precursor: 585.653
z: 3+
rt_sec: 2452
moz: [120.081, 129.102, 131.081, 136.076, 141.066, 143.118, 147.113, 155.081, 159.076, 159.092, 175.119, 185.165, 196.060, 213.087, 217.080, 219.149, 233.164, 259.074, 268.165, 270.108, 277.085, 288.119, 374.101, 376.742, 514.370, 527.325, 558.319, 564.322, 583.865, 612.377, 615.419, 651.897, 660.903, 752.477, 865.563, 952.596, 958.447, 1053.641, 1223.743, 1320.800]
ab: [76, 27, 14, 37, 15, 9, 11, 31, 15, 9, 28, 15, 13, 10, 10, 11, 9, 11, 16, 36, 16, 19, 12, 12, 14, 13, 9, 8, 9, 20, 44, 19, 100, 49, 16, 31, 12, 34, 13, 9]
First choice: ASEM[Oxidation]PGLTSLHTLLLR
Match probability: 99%
Modifications: oxidation on M4
Molecular formula: C76H131N21O24S
Monoisotopic mass: 1753.9397 Da
Share of listed intensity explained: 70%
Backbone bonds with an ion: 12 of 15
Observed mass: 1753.937 Da
Peak labels:
ion	m/z
a2	131.081
b2-H2O	141.066
int. PG	155.081
b2	159.076
y1	175.119
int. SE	217.080
int. EM[Oxidation]-H2O	259.074
int. PGL	268.165
b3-H2O	270.108
int. EM[Oxidation]	277.085
b3	288.119
y6(2+)	376.742
y4	514.370
y9(2+)	527.325
precursor-CH4SO(3+)	564.322
y10(2+)	583.865
y11(2+)	612.377
y5	615.419
y12-H2O(2+)	651.897
y12(2+)	660.903
y6	752.477
y7	865.563
y8	952.596
y9	1053.641
y11	1223.743
y12	1320.800

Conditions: Enzymatic digestion was performed using trypsin. These are HCD spectra acquired on Q Exactive HF.